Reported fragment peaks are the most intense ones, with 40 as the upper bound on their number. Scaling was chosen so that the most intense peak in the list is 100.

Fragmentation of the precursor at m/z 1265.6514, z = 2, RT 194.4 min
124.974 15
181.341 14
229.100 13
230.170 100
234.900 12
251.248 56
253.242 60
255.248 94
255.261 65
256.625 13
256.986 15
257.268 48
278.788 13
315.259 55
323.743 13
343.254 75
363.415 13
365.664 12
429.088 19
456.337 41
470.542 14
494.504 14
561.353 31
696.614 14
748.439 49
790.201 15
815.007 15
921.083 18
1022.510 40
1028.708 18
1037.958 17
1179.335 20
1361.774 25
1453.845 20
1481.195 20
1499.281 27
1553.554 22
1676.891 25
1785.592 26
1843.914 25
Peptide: [+229.1629]-LLYEC[+57.0215]NPMAFIMEQAGGK[+229.1629] (90%)
Molecular formula: C107[13C]8H182N24[15N]2O31S3 | Mass error: +1.9 ppm | Backbone bonds with an ion: 5 of 17 | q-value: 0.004
Marked peaks: intact tag = 230.170, a1 = 315.259, b1 = 343.254, b2 = 456.337, y4 = 561.353, b4 = 748.439, b6 = 1022.510

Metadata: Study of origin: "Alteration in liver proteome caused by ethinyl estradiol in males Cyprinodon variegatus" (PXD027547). Origin (species): Cyprinodon variegatus. Sample details: run type: fraction series; material: liver; sex: male; TMT mix: 5 ethinyl estradiol 100 ng/L pools and 5 solvent control (DMSO) pools; time: 7 days exposure. The protease here was trypsin. Spectra from LTQ Orbitrap Elite.